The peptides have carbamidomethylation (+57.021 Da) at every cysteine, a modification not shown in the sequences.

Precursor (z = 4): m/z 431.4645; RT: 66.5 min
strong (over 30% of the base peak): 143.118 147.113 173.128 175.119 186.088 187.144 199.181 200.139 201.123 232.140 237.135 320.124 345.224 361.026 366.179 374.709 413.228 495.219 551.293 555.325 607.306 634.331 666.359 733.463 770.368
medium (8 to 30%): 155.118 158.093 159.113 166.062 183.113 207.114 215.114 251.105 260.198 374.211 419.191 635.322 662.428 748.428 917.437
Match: YSSVIAGQFYGHTHR (0.90)
Modified residues: none
Formula: C78H111N23O22
Theoretical neutral mass: 1721.8274 Da
From protein: Cyclic GMP-AMP phosphodiesterase SMPDL3A (Smpdl3a, Q641Z7)
Position in protein: 279-293
Species: Rattus norvegicus
Stretches of unproven order: Y1-S2, S3-Q8, G11-H12, T13-H14
Annotation: 175.119 is y1, 413.228 is y3, 207.114 is y3++, 607.306 is y5, 770.368 is y6, 917.437 is y7, 251.105 is b2, 158.093 is y1-NH3, 320.124 is b3-H2O, 419.191 is b4-H2O

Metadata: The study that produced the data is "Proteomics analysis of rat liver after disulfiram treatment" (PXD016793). The sample comes from Rattus norvegicus. Experimental condition: strain: Sprague-Dawley; material: liver; treatment: disulfiram; dose: 100 mg/kg body weight; medium: standard diet; time: 12 weeks. Digestion protease: trypsin. The spectra come from Q Exactive, and fragmentation was by HCD.